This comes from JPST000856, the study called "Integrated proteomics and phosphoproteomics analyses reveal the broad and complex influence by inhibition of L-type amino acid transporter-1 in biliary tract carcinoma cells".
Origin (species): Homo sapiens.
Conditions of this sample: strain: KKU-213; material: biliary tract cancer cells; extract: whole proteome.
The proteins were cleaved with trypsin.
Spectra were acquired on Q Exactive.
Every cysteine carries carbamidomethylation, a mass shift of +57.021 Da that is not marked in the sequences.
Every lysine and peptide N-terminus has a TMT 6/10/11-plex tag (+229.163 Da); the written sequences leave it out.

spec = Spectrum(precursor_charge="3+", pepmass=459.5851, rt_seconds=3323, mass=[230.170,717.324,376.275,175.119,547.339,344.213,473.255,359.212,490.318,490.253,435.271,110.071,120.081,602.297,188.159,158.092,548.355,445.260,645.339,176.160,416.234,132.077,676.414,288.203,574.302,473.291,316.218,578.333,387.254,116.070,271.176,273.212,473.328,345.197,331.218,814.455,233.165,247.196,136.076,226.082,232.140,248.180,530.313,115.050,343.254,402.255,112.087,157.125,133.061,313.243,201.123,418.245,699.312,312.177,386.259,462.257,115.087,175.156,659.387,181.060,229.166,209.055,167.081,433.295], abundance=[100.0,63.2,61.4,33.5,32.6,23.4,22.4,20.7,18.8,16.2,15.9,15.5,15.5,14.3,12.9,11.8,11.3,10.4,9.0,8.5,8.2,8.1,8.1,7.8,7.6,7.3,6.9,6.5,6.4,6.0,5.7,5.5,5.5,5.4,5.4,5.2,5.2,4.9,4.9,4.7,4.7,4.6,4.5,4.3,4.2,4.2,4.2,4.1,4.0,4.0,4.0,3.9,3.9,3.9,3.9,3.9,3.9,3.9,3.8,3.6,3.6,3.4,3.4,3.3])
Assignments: 230.170 is whole tag | 316.218 is a1 | 344.213 is b1 | 376.275 is y1 | 445.260 is a2 | 473.255 is b2 | 473.291 is y2-NH3 | 490.318 is y2 | 530.313 is y3-NH3 | 547.339 is y3 | 574.302 is a3 | 602.297 is b3 | 699.312 is b4-H2O | 717.324 is b4
Putative peptide: NEEDIGNK [confident]
Formula: C52[13C]8H99N13[15N]2O21; Source protein: RUN and FYVE domain-containing protein 2 (RUFY2, Q8WXA3); Protein's organism: Homo sapiens; Observed mass: 1375.733 Da